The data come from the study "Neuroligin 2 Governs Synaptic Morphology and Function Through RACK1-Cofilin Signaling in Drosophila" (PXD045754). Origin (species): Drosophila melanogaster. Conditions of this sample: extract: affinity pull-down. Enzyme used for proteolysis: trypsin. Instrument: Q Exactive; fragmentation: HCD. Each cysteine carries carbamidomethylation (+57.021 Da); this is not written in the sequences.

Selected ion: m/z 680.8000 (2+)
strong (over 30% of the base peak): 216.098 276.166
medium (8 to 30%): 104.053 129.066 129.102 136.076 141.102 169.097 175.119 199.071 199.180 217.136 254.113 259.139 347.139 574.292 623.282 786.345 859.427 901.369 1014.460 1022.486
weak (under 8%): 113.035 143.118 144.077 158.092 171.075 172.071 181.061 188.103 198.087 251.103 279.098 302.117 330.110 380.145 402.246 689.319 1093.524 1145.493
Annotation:
175.119,y1 +R
276.166,y2 +T
623.282,y5 +TMD
786.345,y6 +Y
901.369,y7 +D
1014.460,y8 +I
1145.493,y9 +M
216.098,b2 +TN
347.139,b3 +M
158.092,y1-17
259.139,y2-17
198.087,b2-18
199.071,b2-17
330.110,b3-17
188.103,a2
251.103,DY-28 internal
279.098,DY internal
380.145,DYT internal
104.053,imm(M)
136.076,imm(Y)
Peptide candidates:
1. TNMIDYTMDTR 0.99
Precursor error: +4.1 ppm
Matched intensity: 67%
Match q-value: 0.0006
Taxon: Drosophila melanogaster
Measured neutral mass: 1359.585 Da